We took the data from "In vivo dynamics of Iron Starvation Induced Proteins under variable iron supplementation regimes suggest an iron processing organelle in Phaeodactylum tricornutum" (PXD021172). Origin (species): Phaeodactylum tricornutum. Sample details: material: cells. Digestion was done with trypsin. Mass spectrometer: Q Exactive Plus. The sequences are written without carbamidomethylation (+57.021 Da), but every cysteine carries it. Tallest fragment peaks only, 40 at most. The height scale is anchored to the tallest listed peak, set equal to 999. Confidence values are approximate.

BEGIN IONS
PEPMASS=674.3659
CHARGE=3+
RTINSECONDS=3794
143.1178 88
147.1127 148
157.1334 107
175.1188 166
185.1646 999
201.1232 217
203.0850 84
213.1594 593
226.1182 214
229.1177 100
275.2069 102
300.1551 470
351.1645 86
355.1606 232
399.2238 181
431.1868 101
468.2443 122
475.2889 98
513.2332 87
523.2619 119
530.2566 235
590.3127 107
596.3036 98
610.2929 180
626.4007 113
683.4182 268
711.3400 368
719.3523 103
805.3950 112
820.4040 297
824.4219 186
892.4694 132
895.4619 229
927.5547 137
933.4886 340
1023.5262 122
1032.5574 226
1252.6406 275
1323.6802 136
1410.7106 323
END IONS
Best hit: VLADIVSAGYVLTEDAEKK
P(correct): 99%
Chemical formula: C90H149N21O31
Theoretical neutral mass: 2020.0728 Da
Precursor mass error: +1.5 ppm
Matched intensity: 57%
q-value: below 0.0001
What each peak is: 185.1646 is a2 | 213.1594 is b2 | 300.1551 is internal LAD | 933.4886 is y8 | 1410.7106 is y13 | 820.4040 is y7 | 1252.6406 is y11 | 1032.5574 is y9 | 201.1232 is internal DI-CO | 399.2238 is b4 | 147.1127 is y1 | 1323.6802 is y12 | 590.3127 is y5 | 719.3523 is y6 | 275.2069 is y2 | 229.1177 is internal DI | 475.2889 is y4
Likely co-fragmented peptide: TSQNVPQELQALTSFSGGR, charge 3, m/z 674.01; its peaks: 175.1188 is y1 | 431.1868 is b4 | 523.2619 is y5 | 530.2566 is b5 | 610.2929 is y6 | 711.3400 is y7 | 824.4219 is y8 | 895.4619 is y9 | 1023.5262 is y10